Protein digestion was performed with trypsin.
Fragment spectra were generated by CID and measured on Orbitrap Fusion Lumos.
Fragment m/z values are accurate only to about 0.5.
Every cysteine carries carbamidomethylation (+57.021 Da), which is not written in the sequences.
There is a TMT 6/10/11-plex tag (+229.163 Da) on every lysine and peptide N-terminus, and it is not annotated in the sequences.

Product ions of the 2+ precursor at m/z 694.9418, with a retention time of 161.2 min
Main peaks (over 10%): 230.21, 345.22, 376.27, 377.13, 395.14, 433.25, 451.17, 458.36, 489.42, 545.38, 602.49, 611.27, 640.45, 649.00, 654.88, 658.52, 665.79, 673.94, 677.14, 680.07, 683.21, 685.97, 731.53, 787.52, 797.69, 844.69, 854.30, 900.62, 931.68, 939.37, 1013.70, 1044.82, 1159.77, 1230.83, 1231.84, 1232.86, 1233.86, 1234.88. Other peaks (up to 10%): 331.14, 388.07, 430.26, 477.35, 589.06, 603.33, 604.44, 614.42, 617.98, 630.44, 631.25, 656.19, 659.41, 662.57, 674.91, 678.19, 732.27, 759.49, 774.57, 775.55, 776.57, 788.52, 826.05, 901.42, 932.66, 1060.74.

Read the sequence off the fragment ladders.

With m/z 694.9418 and charge 2+, the precursor has a neutral mass of 1387.869 Da.

Reading the y ions from the C-terminus, with water plus a proton (19.018) as the start:
y1 376.27: +357.25 = K(+229.16)
y2 489.42: +113.15 = L/I
y3 602.49: +113.07 = L/I
y4 731.53: +129.04 = E
y5 844.69: +113.16 = L/I
y6 931.68: +86.99 = S
y7 1044.82: +113.14 = L/I
Whole peptide (MH+) minus the last y ion: 344.06 = D with the terminal +229.16

The b-ion series, read from the N-terminus, with a start of 1.007 (one proton):
b1 345.22: +344.21 = D with the terminal +229.16
b2 458.36: +113.14 = L/I
b3 545.38: +87.02 = S
b4 658.52: +113.14 = L/I
b5 787.52: +129.00 = E
b6 900.62: +113.10 = L/I
b7 1013.70: +113.08 = L/I
Delta mass, final b ion to full peptide (MH+ minus water): 357.17 = K(+229.16)

Peptide match DLSLEIIK; calc. mass 1387.869 Da. The steps do not tell L from I, so the letters chosen there are not shown by the ladders.

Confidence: firm, 99%
Fragment annotation:
m/z 787.52: b5
m/z 376.27: y1
m/z 900.62: b6
m/z 489.42: y2
m/z 602.49: y3
m/z 685.97: p-H2O^2
m/z 1013.70: b7
m/z 931.68: y6
m/z 731.53: y4
m/z 345.22: b1
m/z 658.52: b4
m/z 1044.82: y7
m/z 545.38: b3
m/z 844.69: y5
m/z 458.36: b2
m/z 640.45: b4-H2O
m/z 377.13: y1 isotope
m/z 630.44: a4
m/z 659.41: b4 isotope
m/z 603.33: y3 isotope
m/z 788.52: b5 isotope
m/z 430.26: a2
m/z 901.42: b6 isotope
m/z 759.49: a5
m/z 932.66: y6 isotope